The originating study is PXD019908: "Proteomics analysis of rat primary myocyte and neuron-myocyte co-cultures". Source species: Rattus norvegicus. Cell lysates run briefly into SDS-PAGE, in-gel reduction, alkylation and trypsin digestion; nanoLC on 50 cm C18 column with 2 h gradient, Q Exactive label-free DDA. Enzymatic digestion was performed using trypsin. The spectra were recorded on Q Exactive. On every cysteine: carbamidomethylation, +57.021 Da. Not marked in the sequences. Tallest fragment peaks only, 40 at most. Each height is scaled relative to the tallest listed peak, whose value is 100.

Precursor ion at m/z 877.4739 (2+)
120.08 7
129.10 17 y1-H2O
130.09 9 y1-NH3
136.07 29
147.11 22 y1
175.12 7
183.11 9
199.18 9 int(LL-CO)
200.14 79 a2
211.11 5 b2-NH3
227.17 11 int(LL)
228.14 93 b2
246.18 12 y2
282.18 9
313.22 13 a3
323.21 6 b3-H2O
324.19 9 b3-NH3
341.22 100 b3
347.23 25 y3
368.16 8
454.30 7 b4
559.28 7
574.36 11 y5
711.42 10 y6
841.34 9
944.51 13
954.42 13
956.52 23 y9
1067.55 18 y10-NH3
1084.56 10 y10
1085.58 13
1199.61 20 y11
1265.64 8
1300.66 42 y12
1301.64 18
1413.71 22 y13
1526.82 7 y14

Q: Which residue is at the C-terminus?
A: It is lysine (K).

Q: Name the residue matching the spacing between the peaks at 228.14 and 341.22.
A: Here the gap is 113.08, a match for leucine or isoleucine (L/I) with its residue mass of 113.08.

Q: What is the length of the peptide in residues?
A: Length: 16 residues.

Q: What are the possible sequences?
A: {"NLLLTDQGSTHNITVK": "99%"}

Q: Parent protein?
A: Desmoplakin (Dsp, F1LMV6), residues 697 to 712.

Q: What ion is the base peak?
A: What appears at m/z 341.22 is b3, namely the first 3 residues (NLL), charge 1+.